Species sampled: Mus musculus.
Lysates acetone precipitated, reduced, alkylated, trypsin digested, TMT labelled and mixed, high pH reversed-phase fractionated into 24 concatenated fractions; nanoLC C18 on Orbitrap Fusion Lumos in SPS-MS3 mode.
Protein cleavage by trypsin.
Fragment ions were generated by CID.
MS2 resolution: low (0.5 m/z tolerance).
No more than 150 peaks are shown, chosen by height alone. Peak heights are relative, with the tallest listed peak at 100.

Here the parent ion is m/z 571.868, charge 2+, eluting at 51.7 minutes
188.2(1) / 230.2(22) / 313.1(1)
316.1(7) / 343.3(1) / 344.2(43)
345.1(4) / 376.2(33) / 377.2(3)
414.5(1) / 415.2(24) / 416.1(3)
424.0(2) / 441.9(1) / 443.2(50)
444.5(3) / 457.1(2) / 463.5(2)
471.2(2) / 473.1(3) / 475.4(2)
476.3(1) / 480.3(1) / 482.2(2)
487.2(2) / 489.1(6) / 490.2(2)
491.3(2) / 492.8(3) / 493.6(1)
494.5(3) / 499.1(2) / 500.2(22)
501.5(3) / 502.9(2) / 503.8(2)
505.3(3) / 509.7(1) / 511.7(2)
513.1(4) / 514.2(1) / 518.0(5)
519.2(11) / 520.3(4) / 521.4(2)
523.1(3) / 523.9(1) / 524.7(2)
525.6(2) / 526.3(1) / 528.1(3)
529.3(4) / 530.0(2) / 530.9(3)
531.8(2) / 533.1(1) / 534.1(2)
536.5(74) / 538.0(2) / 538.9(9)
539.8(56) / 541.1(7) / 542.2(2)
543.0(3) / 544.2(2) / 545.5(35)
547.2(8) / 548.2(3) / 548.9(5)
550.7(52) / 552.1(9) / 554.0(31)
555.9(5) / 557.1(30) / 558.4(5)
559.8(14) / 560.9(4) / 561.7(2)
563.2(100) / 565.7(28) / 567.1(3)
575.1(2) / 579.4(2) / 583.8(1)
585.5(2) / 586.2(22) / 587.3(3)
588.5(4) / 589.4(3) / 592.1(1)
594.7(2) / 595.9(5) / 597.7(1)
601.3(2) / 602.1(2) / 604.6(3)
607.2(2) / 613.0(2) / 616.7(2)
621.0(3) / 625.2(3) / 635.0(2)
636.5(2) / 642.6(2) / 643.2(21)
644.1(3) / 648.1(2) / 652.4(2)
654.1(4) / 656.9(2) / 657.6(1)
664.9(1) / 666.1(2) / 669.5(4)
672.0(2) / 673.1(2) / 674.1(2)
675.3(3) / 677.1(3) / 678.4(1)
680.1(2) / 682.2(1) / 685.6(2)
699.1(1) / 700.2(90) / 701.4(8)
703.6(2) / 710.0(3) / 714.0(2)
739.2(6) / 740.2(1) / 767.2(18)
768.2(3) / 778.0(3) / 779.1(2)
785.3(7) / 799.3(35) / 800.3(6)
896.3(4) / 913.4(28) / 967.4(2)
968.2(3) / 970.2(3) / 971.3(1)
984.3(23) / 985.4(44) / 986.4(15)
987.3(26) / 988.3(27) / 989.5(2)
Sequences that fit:
- (+229.16)-NVGGPLK(+229.16), firm
Monoisotopic mass: 1141.7225 Da | Bond coverage: 6 of 6 | Taxon: Mus musculus | Residues whose order the peaks leave open: none
Marked peaks: 376.2 -> y1 | 489.1 -> y2 | 586.2 -> y3 | 643.2 -> y4 | 700.2 -> y5 | 799.3 -> y6 | 344.2 -> b1 | 443.2 -> b2 | 500.2 -> b3 | 557.1 -> b4 | 654.1 -> b5 | 767.2 -> b6 | 316.1 -> a1 | 415.2 -> a2 | 563.2 -> precursor-H2O++ | 377.2 -> y1 isotope | 490.2 -> y2 isotope | 587.3 -> y3 isotope | 644.1 -> y4 isotope | 701.4 -> y5 isotope | 768.2 -> b6 isotope | 800.3 -> y6 isotope